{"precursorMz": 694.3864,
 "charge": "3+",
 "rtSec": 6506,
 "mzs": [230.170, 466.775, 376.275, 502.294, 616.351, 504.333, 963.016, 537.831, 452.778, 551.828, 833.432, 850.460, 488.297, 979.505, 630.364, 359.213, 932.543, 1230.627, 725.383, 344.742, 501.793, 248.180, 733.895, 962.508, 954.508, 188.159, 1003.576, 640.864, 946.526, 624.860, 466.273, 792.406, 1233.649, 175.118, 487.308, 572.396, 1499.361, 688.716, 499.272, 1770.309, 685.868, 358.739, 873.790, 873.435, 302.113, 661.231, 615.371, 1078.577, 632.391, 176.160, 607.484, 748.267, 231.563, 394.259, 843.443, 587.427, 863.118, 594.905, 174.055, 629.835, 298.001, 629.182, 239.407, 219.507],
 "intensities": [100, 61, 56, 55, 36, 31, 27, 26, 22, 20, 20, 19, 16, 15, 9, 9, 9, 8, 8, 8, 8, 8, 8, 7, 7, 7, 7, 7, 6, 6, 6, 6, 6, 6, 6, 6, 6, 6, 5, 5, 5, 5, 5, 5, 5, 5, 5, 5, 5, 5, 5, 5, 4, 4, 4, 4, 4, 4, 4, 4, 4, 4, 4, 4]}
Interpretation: [TMT6plex]-K[TMT6plex]ESEAVEW[Dioxidation]QQK[TMT6plex] (0.90)
Modified residues: a TMT 6/10/11-plex tag on the N-terminus, a TMT 6/10/11-plex tag on K1, dioxidation on W8 and a TMT 6/10/11-plex tag on K11
Molecular formula: C83[13C]12H152N19[15N]3O29
Matched intensity: 60%
Cleavages seen: 9 of 10
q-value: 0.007
Source protein: Moesin (MSN, P26038)
Measured neutral mass: 2080.137 Da
Stretches of unproven order: S3-E4
Marked peaks: 376.275 y1; 504.333 y2; 632.391 y3; 850.460 y4; 979.505 y5; 1078.577 y6; 587.427 b1; 358.739 b2^2+; 932.543 b4; 466.775 b4^2+; 1003.576 b5; 502.294 b5^2+; 551.828 b6^2+; 616.351 b7^2+; 725.383 b8^2+; 487.308 y2-NH3; 615.371 y3-NH3; 833.432 y4-NH3; 688.716 p-NH3^3+; 230.170 cleaved tag

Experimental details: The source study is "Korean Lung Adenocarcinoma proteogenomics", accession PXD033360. The sample originates from Homo sapiens. Sample conditions: material: lung tissue; clinical group: never-smoker lung adenocarcinoma without EGFR or ALK alteration; extract: tryptic peptides, high-pH reversed-phase fraction, global proteome; fraction: 12. The digestion used trypsin. Instrument: Q Exactive (fragmentation by HCD).